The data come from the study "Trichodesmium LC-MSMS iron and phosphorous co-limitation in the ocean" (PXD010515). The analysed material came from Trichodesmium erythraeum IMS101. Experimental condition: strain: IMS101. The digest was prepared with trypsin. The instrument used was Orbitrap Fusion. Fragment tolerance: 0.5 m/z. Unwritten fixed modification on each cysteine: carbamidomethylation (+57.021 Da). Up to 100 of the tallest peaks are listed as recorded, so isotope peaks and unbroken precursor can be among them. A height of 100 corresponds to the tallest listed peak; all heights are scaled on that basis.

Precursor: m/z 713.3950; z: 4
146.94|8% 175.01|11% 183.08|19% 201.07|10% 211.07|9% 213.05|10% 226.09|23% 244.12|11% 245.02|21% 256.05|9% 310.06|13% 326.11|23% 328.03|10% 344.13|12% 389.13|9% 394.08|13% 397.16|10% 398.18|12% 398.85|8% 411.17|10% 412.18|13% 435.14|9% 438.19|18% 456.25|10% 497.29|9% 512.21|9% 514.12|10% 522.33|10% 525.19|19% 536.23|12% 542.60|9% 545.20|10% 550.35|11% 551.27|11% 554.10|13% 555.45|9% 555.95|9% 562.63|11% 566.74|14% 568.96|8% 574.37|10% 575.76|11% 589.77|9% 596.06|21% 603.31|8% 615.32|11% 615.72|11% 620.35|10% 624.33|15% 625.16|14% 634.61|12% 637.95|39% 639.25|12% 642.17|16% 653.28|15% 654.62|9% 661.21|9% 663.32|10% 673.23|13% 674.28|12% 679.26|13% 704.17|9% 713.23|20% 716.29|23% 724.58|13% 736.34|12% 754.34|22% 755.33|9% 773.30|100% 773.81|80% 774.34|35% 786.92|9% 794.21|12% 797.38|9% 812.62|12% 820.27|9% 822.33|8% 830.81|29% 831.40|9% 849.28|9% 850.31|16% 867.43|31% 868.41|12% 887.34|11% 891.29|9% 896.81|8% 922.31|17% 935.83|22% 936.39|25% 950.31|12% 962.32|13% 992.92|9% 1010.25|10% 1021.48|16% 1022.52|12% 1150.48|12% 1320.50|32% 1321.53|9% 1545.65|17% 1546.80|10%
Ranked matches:
#1 SKPVIQTLLPLDPQGLEVKDDEIFR 99%
Formula: C129H212N32O40 | Monoisotopic mass: 2849.5539 Da | Precursor mass error: -1.0 ppm | Matched intensity: 34% | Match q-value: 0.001 | From protein: ATP synthase gamma chain (atpG, Q112Z7) | Neutral mass: 2849.551 Da | Order taken from the database: S1-V4, Q6-T7, P13-Q14, G15-L16, D21-E22, I23-F24
Peak labels: 175.01 y1+, 394.08 b4-H2O+, 412.18 b4+, 435.14 y3+, 525.19 b5+, 575.76 y9++, 653.28 b6+ or b12++, 679.26 y5+, 736.34 b7-H2O+, 754.34 b7+, 755.33 b7+ isotope, 773.30 y13++, 794.21 y6+, 830.81 y14++, 867.43 b8+, 868.41 b8+ isotope, 887.34 y15++, 922.31 y7+, 936.39 y16++, 992.92 y17++, 1021.48 y8+, 1022.52 y8+ isotope, 1150.48 y9+, 1320.50 y11+, 1321.53 y11+ isotope, 1545.65 y13+, 1546.80 y13+ isotope